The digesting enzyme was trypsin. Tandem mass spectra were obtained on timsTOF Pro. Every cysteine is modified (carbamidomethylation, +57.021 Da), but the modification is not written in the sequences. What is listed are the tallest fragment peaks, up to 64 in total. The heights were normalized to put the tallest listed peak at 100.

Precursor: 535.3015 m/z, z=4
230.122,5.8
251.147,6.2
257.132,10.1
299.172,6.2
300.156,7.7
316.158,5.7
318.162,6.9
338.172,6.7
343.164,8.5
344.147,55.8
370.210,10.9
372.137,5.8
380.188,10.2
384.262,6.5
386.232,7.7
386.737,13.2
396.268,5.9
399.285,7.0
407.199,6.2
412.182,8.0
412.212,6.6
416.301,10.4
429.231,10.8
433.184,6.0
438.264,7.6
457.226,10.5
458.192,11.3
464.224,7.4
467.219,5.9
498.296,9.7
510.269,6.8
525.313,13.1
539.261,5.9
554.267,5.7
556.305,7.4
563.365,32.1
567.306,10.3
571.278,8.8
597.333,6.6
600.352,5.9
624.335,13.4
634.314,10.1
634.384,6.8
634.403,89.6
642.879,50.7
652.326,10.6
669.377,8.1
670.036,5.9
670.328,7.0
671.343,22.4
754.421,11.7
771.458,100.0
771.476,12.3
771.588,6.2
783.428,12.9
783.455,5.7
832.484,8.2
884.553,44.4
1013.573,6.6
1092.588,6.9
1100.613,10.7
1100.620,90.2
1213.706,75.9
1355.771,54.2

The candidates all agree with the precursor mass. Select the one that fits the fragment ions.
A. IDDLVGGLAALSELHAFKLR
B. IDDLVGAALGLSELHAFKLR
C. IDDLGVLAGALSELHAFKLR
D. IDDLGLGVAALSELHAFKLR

A, that is, IDDLVGGLAALSELHAFKLR. Matched b and y ions per candidate: 16 for A, 12 for B, 12 for C and 14 for D.

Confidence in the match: secure, 99%
Annotation:
| m/z | ion |
|---|---|
| 299.17 | GGLA internal |
| 344.15 | b3 |
| 386.23 | y6++ |
| 416.30 | y3 |
| 429.23 | a4 |
| 457.23 | b4 |
| 498.30 | y8-H2O++ |
| 556.31 | b5 |
| 563.37 | y4 |
| 634.40 | y5 |
| 642.88 | y11++ |
| 652.33 | b7-H2O |
| 669.38 | y12-H2O++ |
| 670.33 | b7 |
| 754.42 | y6-NH3 |
| 771.46 | y6 |
| 783.43 | b8 |
| 783.46 | y15-NH3++ |
| 832.48 | y16-H2O++ |
| 884.55 | y7 |
| 1013.57 | y8 |
| 1100.62 | y9 |
| 1213.71 | y10 |
| 1355.77 | y12 |